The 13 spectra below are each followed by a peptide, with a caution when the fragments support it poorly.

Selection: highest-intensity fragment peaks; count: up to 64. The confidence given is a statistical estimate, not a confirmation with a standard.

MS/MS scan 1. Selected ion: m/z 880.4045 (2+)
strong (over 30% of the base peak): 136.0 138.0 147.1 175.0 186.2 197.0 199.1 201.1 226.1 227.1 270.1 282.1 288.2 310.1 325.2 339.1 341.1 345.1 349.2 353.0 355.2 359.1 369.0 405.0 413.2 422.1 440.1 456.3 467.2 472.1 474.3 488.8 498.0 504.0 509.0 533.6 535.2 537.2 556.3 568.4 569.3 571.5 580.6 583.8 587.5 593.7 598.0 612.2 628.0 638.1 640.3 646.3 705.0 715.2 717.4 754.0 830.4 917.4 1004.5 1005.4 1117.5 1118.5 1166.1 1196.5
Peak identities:
y1: 147.1
y3: 359.1
y4: 474.3
y6: 646.3
y7: 717.4
y8: 830.4
y9: 917.4
y10: 1004.5
y11: 1117.5
b2: 175.0
y10 13C: 1005.4
y11 13C: 1118.5
First choice: SSS(ph)ETALSSLAGDDIVK 0.55; alternatively SSSET(ph)ALSSLAGDDIVK 0.30; alternatively S(ph)SSETALSSLAGDDIVK 0.10
Taxon: Mus musculus

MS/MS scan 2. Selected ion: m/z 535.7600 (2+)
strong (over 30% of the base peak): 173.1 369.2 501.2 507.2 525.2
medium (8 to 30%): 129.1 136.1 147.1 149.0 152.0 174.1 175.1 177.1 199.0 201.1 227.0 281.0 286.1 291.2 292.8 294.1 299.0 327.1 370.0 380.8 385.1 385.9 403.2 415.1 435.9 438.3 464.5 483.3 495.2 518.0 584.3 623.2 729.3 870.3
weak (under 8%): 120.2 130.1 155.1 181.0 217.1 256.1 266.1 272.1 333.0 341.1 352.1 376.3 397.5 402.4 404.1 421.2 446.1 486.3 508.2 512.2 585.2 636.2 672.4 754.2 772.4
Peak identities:
y1: 147.1
y3: 291.2
y5: 501.2
y8: 870.3
y8^2: 435.9
b2: 201.1
y1-H2O: 129.1
y6-H3PO4: 584.3
y6-H3PO4^2: 292.8
y8-H3PO4: 772.4
a2: 173.1
y5-H2O or y9-H2O^2: 483.3
y6-H3PO4 13C: 585.2
First choice: SITST(ph)PLSGK 0.85; alternatively SITS(ph)TPLSGK 0.05; alternatively SIT(ph)STPLSGK 0.05
PTMs: phosphorylation on T5
Elemental formula: C42H76N11O19P
Taxon: Mus musculus

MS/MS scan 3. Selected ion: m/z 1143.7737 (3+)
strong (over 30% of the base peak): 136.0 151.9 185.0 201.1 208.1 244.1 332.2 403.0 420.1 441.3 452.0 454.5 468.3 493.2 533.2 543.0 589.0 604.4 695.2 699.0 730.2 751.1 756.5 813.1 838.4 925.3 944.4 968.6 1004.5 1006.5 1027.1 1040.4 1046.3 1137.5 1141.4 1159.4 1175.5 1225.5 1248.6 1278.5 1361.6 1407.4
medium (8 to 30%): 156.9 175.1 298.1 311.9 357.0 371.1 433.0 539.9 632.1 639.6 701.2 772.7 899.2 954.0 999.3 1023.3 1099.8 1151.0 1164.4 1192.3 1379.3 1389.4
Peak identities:
y1: 175.1
y4: 420.1
y6^2: 311.9
y7: 751.1
y8: 838.4
y9: 925.3
y10: 1040.4
y11: 1141.4
y12: 1278.5
y12^2: 639.6
y13: 1407.4
b2^2: 136.0
b14^2: 730.2
y1-H2O: 156.9
b12-H3PO4: 1159.4
a4 or b7^2: 371.1
y10-NH3 or b29^3: 1023.3
y13-H2O or y26^2: 1389.4
First choice: RNAGS(ph)SSDGTEDSDFSTDLEHTDSSESDGTSR 0.45; alternatively RNAGSSS(ph)DGTEDSDFSTDLEHTDSSESDGTSR 0.25; alternatively RNAGSS(ph)SDGTEDSDFSTDLEHTDSSESDGTSR 0.15; alternatively RNAGSSSDGT(ph)EDSDFSTDLEHTDSSESDGTSR 0.05
Taxon: Mus musculus

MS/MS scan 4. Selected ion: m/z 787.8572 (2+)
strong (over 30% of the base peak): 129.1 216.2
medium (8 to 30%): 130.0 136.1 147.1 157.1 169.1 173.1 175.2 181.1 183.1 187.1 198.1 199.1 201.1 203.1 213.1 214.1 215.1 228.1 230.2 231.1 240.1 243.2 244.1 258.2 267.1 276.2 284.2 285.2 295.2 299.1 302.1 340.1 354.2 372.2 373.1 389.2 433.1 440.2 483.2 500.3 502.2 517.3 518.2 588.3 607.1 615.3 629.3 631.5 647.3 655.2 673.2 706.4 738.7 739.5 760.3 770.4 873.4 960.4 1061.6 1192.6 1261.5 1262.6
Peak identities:
y1: 147.1
y2: 276.2
y3: 389.2
y4: 518.2
y5: 647.3
y6: 760.3
y8: 960.4
y9: 1061.6
y10: 1192.6
b2: 216.2
b5: 615.3
y1-H2O: 129.1
y2-H2O: 258.2
y4-H2O: 500.3
y5-H2O: 629.3
y11-H3PO4: 1261.5
b2-H2O: 198.1
b3-H3PO4: 285.2
b5-H3PO4: 517.3
b6-H3PO4: 588.3
y11-H3PO4 13C: 1262.6
First choice: SKS(ph)MTAELEELEK 0.98
PTMs: phosphorylation on S3
Elemental formula: C62H108N15O28PS

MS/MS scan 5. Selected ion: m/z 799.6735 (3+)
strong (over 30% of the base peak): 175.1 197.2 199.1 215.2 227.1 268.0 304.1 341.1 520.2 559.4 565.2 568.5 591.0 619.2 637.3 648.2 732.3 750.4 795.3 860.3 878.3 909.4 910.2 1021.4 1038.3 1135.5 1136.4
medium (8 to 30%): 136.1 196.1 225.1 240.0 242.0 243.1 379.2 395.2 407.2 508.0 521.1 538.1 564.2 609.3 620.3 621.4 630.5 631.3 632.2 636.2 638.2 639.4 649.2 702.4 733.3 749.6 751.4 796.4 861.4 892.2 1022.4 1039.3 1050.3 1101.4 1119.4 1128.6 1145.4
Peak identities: none
First choice: not identified

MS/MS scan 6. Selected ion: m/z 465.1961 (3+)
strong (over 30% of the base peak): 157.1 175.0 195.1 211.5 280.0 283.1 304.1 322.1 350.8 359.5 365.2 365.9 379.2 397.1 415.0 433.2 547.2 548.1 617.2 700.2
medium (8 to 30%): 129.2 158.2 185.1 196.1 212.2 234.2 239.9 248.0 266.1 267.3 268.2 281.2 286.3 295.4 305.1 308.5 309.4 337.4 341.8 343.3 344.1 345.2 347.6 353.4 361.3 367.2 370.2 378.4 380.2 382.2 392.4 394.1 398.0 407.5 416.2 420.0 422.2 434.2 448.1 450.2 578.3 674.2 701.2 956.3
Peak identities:
y1: 175.0
y2: 304.1
y3: 433.2
b2: 185.1
b3: 322.1
b4: 379.2
b5: 450.2
b6: 578.3
a2: 157.1
a5: 422.2
y3 13C: 434.2
First choice: ALHGAQT(ph)SDEER 0.65; alternatively ALHGAQTS(ph)DEER 0.35
Taxon: Mus musculus

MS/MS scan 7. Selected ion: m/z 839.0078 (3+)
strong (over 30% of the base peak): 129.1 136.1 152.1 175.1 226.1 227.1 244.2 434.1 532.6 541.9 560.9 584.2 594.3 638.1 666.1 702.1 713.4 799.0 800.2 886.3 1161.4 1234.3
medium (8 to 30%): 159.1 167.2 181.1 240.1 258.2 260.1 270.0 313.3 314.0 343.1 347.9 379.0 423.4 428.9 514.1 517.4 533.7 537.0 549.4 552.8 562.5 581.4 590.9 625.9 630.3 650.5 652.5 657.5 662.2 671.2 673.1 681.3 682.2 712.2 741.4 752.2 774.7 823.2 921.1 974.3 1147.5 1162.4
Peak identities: none
First choice: none found

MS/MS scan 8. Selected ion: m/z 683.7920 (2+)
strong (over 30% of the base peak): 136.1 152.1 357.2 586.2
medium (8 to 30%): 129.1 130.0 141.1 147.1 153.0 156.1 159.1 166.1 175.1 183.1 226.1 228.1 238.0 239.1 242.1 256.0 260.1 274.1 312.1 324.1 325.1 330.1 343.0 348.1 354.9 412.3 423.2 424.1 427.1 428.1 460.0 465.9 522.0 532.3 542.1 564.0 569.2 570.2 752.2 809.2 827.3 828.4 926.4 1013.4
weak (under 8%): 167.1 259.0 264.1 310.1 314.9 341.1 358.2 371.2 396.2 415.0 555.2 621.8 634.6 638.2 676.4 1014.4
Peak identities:
y1: 147.1
y2: 260.1
y3: 357.2
y5: 569.2
y7: 827.3
y8: 926.4
y9: 1013.4
b2: 239.1
y1-H2O: 129.1
y2-H2O: 242.1
b2-H3PO4: 141.1
b3-H3PO4: 256.0
b4-H3PO4: 343.0
b5-H2O: 522.0
y3 13C: 358.2
y7 13C: 828.4
y9 13C: 1014.4
First choice: S(ph)ADSVEEPDPLK 0.80; alternatively SADS(ph)VEEPDPLK 0.20
Taxon: Mus musculus

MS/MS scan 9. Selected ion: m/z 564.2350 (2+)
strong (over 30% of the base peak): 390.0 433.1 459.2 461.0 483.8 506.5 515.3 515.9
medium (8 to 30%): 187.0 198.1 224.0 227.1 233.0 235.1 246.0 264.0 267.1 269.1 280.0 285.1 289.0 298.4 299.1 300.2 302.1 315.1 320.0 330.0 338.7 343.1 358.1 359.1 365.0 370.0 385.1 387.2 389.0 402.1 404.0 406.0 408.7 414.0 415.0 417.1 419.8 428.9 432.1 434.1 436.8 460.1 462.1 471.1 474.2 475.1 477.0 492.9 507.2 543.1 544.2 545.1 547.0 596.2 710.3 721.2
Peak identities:
y2: 289.0
y3: 402.1
y4: 459.2
y5: 596.2
y6: 710.3
a2: 227.1
a3: 390.0
prec-H3PO4^2: 515.3
First choice: S(ph)SYNHGLNR 0.55; alternatively SS(ph)YNHGLNR 0.45
Taxon: Mus musculus

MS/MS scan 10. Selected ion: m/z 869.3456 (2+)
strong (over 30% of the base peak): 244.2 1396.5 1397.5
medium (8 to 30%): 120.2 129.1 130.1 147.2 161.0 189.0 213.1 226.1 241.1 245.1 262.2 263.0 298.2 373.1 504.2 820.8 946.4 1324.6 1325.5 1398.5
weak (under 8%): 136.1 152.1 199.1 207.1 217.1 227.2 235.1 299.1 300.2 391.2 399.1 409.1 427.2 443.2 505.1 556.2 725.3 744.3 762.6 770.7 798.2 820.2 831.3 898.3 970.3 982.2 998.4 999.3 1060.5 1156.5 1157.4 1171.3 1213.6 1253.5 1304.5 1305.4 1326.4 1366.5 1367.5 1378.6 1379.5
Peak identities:
y1: 147.2
y2: 244.2
y3: 373.1
y9: 1156.5
y1-H2O: 129.1
y2-H2O: 226.1
y5-H3PO4: 556.2
y7-H2O: 970.3
b13-H3PO4: 1396.5
y9 13C: 1157.4
b13-H3PO4 13C: 1397.5
First choice: VPKVGTPAS(ph)S(ph)S(ph)NEPK 0.40; alternatively VPKVGT(ph)PASS(ph)S(ph)NEPK 0.25; alternatively VPKVGT(ph)PAS(ph)SS(ph)NEPK 0.20; alternatively VPKVGT(ph)PAS(ph)S(ph)SNEPK 0.10

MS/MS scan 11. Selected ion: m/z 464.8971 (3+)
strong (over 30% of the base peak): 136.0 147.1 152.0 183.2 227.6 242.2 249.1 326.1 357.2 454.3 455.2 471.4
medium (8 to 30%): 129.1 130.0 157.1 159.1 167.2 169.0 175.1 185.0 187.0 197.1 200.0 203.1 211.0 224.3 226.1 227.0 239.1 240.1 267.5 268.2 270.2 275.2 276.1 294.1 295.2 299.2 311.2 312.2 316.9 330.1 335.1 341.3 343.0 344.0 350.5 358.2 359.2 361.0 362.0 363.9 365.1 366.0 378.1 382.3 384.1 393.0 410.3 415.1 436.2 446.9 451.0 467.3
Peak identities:
y1: 147.1
y3: 357.2
y4: 454.3
b2: 242.2
y3 13C: 358.2
y4 13C: 455.2
First choice: KLSVGGDS(ph)DPPLK 0.50; alternatively KLS(ph)VGGDSDPPLK 0.40
Taxon: Mus musculus

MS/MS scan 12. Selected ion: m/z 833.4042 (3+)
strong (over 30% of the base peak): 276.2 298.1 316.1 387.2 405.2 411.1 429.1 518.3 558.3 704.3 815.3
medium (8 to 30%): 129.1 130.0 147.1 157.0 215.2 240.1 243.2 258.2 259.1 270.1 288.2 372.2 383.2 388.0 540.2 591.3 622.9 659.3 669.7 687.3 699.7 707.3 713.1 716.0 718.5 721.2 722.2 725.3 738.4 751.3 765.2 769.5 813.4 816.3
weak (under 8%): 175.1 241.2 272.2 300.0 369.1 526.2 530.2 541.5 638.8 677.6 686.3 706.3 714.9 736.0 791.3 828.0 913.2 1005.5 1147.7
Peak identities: none
First choice: unknown

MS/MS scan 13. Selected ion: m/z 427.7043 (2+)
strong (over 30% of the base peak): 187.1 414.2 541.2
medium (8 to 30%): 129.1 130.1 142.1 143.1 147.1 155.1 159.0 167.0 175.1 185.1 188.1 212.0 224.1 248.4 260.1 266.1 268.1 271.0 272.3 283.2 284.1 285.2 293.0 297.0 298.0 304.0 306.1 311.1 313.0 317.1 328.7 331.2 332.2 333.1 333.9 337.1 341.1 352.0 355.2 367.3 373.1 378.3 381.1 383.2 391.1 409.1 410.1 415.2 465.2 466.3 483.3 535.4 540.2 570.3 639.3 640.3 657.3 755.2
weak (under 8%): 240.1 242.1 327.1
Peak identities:
y1: 147.1
y2: 260.1
y3: 317.1
y4: 414.2
y7: 755.2
b2: 187.1
y5-H3PO4: 483.3
y6-H3PO4: 570.3
y7-H3PO4: 657.3
a2: 159.0
y4 13C: 415.2
First choice: VSSS(ph)PGIK 0.85; alternatively VSS(ph)SPGIK 0.10
PTMs: phosphorylation on S4
Elemental formula: C33H60N9O15P
Taxon: Mus musculus

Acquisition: This sample is of Mus musculus origin. Instrument: Orbitrap Fusion Lumos. MS2 resolution: low (0.5 m/z tolerance).